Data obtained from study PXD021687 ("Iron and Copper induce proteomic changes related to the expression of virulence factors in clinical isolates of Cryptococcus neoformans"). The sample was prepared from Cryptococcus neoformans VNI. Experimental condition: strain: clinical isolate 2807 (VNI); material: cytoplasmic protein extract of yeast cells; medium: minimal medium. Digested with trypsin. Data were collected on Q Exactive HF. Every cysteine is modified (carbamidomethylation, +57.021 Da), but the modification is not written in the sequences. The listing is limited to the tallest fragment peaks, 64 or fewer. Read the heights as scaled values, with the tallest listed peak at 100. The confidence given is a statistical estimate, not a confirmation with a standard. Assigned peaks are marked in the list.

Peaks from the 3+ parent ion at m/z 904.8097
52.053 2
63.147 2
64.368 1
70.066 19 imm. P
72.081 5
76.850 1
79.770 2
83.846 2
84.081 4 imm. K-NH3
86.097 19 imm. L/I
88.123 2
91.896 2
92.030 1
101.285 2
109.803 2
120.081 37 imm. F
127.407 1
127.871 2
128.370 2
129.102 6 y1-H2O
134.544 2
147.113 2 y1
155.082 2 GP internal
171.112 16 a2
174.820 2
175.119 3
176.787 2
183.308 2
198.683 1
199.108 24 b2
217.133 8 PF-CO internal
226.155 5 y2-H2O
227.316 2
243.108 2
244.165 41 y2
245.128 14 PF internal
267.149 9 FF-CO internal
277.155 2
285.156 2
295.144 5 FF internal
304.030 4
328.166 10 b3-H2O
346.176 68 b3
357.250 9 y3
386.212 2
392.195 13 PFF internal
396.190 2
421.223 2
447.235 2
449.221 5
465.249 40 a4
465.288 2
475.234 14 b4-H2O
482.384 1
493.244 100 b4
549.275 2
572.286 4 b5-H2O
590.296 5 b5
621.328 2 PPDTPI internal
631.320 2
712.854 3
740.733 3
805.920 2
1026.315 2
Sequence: TPFFPPDTPITSGPLKDESSGAILPK
Estimated confidence: good, 90%
Modifications: none
Formula: C125H194N28O39
Calculated monoisotopic mass: 2711.4058 Da
Mass error: +0.5 ppm
Share of listed intensity explained: 86%
Bonds covered: 7 of 25
Neutral mass: 2711.407 Da
Order not shown by the fragments: T1-P2, P6-I23